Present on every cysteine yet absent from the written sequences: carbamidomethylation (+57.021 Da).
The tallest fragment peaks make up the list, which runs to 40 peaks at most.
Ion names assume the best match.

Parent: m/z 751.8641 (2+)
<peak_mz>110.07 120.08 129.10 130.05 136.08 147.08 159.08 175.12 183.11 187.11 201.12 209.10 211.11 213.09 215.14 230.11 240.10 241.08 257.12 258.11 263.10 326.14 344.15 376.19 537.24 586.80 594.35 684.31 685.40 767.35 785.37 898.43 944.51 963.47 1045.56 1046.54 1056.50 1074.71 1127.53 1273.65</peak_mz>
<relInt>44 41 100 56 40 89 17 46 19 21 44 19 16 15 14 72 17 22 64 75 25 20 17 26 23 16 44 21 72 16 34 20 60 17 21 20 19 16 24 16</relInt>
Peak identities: [(147.08, "y1"), (258.11, "y2-NH3"), (230.11, "TGA internal"), (257.12, "y2-H2O"), (130.05, "y1-NH3"), (110.07, "immonium H"), (120.08, "immonium F"), (785.37, "b7"), (376.19, "y3"), (537.24, "b5"), (684.31, "b6"), (187.11, "a2"), (898.43, "b8"), (1056.50, "b10"), (767.35, "b7-H2O")]
Rank 1: DVANHFTITGATQQ, secure
Modifications: none | Theoretical neutral mass: 1501.7161 Da | Matched intensity: 46% | Cleavages seen: 7 of 13 | From protein: DUF4382 domain-containing protein (MXAN_3691, Q1D645) | Protein's organism: Myxococcus xanthus | Order not fixed by the main ion series: D1-H5, T9-G10, T12-Q13

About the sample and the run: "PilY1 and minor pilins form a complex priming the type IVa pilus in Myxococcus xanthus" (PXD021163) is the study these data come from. Taxon: Myxococcus xanthus DK 1622. Recorded for this sample: strain: DK1622 derivative. Digest: trypsin. The peptides were measured on Q Exactive.